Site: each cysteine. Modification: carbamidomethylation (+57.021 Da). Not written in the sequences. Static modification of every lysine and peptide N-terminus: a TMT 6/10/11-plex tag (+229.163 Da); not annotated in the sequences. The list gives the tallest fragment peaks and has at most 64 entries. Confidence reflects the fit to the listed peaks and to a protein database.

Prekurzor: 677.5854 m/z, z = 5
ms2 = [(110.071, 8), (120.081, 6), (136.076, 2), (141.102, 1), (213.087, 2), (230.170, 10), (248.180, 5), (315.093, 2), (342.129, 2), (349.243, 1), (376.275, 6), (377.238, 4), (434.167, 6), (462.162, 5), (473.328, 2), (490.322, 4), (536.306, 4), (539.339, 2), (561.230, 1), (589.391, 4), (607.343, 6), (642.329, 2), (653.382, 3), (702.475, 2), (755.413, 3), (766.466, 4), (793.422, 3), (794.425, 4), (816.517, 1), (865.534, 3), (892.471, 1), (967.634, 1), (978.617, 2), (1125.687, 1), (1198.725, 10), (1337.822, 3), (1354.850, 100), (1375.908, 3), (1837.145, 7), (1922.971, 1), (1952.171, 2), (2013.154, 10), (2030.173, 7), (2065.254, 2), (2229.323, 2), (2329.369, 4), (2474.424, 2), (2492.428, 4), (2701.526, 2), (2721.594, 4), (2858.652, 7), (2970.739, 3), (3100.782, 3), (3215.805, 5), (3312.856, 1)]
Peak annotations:
376.275: y1
967.634: y4
1375.908: y8
1837.145: y12
1952.171: y13
2065.254: y14
2329.369: y16
2492.428: y17
642.329: b4
755.413: b5
892.471: b6
2474.424: y17-H2O
110.071: H immonium
120.081: F immonium
136.076: Y immonium
230.170: intact tag
Candidate peptides:
1) APDELHYTYLDTFGRPVIVAYKK | 90%
Modified residues: only the fixed ones | Formula: C151[13C]12H250N33[15N]3O41 | Monoisotopic mass: 3382.8898 Da | Matched intensity: 21% | Organism: Homo sapiens

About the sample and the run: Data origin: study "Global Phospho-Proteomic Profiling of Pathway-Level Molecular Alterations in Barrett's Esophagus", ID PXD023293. Sample species: Homo sapiens. Sample conditions: material: esophageal biopsy; multiplexed: Barrett's esophagus, paired adjacent normal and non-Barrett's control biopsies. Enzyme used for proteolysis: trypsin. Instrument = Q Exactive HF-X. Fragment peaks have been charge-reduced to 1+ wherever their charge could be determined.